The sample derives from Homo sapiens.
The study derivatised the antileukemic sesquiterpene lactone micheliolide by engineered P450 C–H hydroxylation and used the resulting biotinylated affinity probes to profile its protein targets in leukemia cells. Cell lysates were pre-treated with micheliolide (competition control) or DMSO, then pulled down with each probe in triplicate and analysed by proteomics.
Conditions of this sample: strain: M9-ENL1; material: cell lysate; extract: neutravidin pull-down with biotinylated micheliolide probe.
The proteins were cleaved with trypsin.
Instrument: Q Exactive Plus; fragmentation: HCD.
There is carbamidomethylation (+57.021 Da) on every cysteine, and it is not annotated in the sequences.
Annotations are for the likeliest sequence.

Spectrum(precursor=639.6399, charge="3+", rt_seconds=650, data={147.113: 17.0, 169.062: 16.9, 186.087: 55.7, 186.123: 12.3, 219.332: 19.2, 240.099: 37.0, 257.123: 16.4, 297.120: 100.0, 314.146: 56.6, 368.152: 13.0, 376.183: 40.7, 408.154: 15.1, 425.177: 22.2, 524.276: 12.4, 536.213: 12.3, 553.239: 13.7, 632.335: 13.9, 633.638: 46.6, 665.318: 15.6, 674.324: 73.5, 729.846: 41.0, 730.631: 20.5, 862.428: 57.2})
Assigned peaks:
- y1 +K, 147.113
- y4 +GGD, 376.183
- y6 +QK, 632.335
- y8 +TE, 862.428
- y10++ +GK, 524.276
- y14++, 674.324
- b2 +QG, 186.087
- b3 +Q, 314.146
- y14-H2O++, 665.318
- y15-NH3++, 729.846
- b2-NH3, 169.062
- b3-NH3, 297.120
- b4-NH3, 425.177
- b5-NH3, 553.239
- precursor-H2O+++, 633.638
- internal GK, 186.123
- internal QQ, 257.123
Rank 1: QGQQQAGGDGKTEQKGGDK - probable, 90%
Matched intensity: 84% | Bonds covered: 8 of 18 | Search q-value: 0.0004 | Protein match: Isoform 2 of Heterogeneous nuclear ribonucleoprotein U (HNRNPU, Q00839-2) | Protein positions: 205-223 | Protein's organism: Homo sapiens | Observed mass: 1915.898 Da